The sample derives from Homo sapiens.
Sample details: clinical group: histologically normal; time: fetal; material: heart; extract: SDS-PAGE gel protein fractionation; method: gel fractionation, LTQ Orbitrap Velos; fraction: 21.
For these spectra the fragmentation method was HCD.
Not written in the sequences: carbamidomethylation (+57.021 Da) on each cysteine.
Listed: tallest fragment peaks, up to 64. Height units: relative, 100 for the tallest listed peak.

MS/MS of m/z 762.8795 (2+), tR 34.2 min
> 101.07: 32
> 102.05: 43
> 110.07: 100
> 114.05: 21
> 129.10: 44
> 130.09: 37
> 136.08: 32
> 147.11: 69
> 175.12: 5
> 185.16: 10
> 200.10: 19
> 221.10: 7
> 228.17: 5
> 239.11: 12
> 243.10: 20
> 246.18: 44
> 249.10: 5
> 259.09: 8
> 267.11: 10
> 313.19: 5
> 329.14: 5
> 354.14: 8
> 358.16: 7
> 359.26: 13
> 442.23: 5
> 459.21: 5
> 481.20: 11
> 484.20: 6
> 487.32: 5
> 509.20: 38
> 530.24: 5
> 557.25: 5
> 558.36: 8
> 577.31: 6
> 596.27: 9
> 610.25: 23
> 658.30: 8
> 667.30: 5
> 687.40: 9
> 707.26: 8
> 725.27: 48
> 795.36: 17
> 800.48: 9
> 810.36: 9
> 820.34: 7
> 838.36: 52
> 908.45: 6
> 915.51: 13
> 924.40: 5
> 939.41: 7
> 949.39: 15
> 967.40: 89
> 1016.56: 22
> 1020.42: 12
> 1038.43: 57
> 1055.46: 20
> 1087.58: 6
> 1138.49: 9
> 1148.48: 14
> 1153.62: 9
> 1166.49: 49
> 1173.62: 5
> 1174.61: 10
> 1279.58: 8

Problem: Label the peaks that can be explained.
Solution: y1 +K (147.11), y2 +V (246.18), y3 +I (359.26), y4 +Q (487.32), y5 +A (558.36), y6 +E (687.40), y7 +L (800.48), y8 +D (915.51), y9 +T (1016.56), y10 +H (1153.62), y10++ (577.31), b1 +[+42.0106]-A (114.05), b2 +E (243.10), b4 +EH (509.20), b5 +T (610.25), b6 +D (725.27), b7 +L (838.36), b8 +E (967.40), b8++ (484.20), b9 +A (1038.43), b10 +Q (1166.49), b11 +I (1279.58), y1-H2O (129.10), y1-NH3 (130.09), y2-H2O (228.17), b6-H2O (707.26), b7-H2O (820.34), b8-H2O (949.39), b9-H2O (1020.42), b10-H2O (1148.48), a4 (481.20), a7 (810.36), a8 (939.41), a10 (1138.49), internal AQ (200.10), internal HT-H2O (221.10), internal HT (239.11), internal EH-H2O (249.10), internal EE (259.09), internal EH (267.11), internal AQI (313.19), internal EAQ (329.14), internal HTD (354.14), internal DLE (358.16), internal LEAQ (442.23), internal TDLE (459.21), Imm-Q (101.07), Imm-E (102.05), Imm-H (110.07)

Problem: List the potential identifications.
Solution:
1. [+42.0106]-AEEHTDLEAQIVK | very strong, 99%

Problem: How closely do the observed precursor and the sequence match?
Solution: Theory gives m/z 762.8807; the error is then -1.5 ppm.

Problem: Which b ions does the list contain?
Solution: b1, b2, b4, b5, b6, b7, b8, b9, b10 and b11.

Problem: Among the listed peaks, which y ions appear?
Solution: y1, y2, y3, y4, y5, y6, y7, y8, y9 and y10.